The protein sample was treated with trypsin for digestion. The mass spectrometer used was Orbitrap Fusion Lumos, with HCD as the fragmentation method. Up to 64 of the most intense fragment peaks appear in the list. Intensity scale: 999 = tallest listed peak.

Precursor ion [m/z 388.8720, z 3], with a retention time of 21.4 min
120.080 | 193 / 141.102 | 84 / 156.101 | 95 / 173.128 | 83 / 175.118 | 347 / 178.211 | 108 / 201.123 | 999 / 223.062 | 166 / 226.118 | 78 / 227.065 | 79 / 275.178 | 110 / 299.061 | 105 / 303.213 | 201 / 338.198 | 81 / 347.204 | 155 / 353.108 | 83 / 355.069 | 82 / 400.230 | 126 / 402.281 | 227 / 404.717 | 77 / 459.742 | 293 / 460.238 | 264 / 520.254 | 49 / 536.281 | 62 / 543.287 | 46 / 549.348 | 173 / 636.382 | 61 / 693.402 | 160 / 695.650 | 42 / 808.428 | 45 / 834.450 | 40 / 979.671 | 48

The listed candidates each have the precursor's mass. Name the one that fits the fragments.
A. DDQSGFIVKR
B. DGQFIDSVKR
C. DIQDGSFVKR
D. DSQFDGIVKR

Best fit: C

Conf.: 99%
Peaks accounted for:
ion	m/z
imm F	120.080
y1	175.118
a2	201.123
y4^2+	275.178
y2	303.213
y6-H2O^2+	338.198
y6^2+	347.204
y3	402.281
y7^2+	404.717
y8-H2O^2+	459.742
y8-NH3^2+	460.238
y4	549.348
y5	636.382
y6	693.402
y7	808.428